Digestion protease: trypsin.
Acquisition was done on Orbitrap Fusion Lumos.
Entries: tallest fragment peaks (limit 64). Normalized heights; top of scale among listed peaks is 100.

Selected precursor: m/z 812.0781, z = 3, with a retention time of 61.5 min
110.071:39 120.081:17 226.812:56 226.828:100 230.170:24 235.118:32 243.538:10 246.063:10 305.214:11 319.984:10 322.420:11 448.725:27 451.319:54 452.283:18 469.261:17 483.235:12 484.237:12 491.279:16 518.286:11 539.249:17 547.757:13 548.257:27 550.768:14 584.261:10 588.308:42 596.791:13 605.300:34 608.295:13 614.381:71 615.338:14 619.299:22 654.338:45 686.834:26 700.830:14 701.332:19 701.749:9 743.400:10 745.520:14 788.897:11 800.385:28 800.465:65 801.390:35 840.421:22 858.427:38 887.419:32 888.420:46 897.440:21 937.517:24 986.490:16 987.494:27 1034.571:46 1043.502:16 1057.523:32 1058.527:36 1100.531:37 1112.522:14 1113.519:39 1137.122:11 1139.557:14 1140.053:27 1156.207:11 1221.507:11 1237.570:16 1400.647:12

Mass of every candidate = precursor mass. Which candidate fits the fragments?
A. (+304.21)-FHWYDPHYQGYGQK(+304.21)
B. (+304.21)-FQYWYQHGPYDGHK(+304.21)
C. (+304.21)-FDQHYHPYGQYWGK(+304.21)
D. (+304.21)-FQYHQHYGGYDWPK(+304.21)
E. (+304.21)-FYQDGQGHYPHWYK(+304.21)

E fits best. Matched ions (b and y): 2 for A, 3 for B, 2 for C, 3 for D and 17 for E.

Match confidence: 0.99
Peaks accounted for: y2 614.381; y3 800.465; y1 451.319; y5 1034.571; imm H 110.071; b4 858.427; b7 1100.531; y4 937.517; b8^2 619.299; b4-H2O 840.421; b5-H2O 897.440; b9^2 iso1 701.332; b1 452.283; imm F 120.081; y4^2 469.261; b8 1237.570; b6 1043.502; b9^2 700.830; b2 615.338; b9 1400.647; y10^2 788.897; intact tag 305.214; internal YPHW 584.261; b3 743.400